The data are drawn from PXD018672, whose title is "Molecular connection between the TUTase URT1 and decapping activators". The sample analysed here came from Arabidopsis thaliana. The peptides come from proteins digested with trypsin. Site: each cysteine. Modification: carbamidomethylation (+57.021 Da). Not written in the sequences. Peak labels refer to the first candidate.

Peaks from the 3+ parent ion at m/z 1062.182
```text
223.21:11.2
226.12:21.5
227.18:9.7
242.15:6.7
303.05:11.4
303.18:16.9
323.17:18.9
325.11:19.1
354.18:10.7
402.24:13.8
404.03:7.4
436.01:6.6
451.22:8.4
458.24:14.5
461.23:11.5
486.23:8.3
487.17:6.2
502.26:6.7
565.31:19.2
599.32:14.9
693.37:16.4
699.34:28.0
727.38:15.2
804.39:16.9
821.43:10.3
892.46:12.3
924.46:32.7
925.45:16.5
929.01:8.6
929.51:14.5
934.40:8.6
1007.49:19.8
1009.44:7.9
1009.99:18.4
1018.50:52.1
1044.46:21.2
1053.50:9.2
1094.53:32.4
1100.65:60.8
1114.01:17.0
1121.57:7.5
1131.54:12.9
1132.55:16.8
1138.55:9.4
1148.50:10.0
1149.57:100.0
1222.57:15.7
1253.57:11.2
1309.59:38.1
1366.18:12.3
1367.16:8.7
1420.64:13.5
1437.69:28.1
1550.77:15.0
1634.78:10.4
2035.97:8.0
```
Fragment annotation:
m/z 226.12: internal-PQ
m/z 242.15: internal-LQ
m/z 303.18: y2
m/z 323.17: internal-PQP
m/z 354.18: internal-PQQ
m/z 402.24: y3
m/z 486.23: internal-PPQY
m/z 565.31: y4
m/z 599.32: internal-PPQYL
m/z 693.37: y5
m/z 699.34: b6
m/z 727.38: internal-PPQYLQ
m/z 804.39: y6-NH3
m/z 821.43: y6
m/z 892.46: y7
m/z 924.46: b8
m/z 1007.49: y8
m/z 1009.99: y17-NH3^2
m/z 1018.50: y17^2
m/z 1094.53: y9
m/z 1121.57: a10
m/z 1131.54: b10-H2O
m/z 1132.55: b10-NH3
m/z 1149.57: b10
m/z 1222.57: y10
m/z 1309.59: y11
m/z 1420.64: y12-NH3
m/z 1437.69: y12
m/z 1550.77: y13
m/z 1634.78: b14
m/z 2035.97: y17
Proposed peptides:
1. TPFPQQPQPQPPQYLQSQSDAQQYVQR 99%
PTMs: none | Calculated mass: 3183.5374 Da | Matched intensity: 66% | Backbone bonds with an ion: 15 of 26 | Source protein: DEAD-box ATP-dependent RNA helicase 6 (RH6, Q94BV4) | Organism: Arabidopsis thaliana | Neutral mass: 3183.524 Da | Residues the ladder does not order: T1-Q6, P7-Q8, P9-Q10, P11-Y14, Q26-R27